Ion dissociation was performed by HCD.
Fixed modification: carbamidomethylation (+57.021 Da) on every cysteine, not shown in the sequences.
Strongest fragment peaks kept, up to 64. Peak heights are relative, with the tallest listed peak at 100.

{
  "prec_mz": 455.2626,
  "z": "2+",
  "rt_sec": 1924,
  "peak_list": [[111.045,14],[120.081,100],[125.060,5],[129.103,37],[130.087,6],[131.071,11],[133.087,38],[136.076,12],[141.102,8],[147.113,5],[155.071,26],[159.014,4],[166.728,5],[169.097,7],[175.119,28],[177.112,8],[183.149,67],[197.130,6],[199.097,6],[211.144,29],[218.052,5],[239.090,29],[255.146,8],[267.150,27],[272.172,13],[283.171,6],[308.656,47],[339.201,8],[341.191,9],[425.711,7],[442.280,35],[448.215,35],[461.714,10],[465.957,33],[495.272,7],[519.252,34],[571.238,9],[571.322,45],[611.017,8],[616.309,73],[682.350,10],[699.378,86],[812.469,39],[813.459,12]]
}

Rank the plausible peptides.
- PLQEAVPR - 0.99

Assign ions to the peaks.
175.12 y1
183.15 a2
211.14 b2
255.15 y2-NH3
272.17 y2
339.20 b3
341.19 y6-H2O++
442.28 y4
571.32 y5
682.35 y6-NH3
699.38 y6
812.47 y7

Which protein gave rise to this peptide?
Rho GTPase-activating protein 8 (ARHGAP8, P85298), residues 434 to 441.

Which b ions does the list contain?
b2 and b3.

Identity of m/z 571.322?
Peak at m/z 571.322, assigned y5: the last 5 residues (EAVPR), charge 1+.

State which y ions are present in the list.
y1, y2, y4, y5, y6 and y7.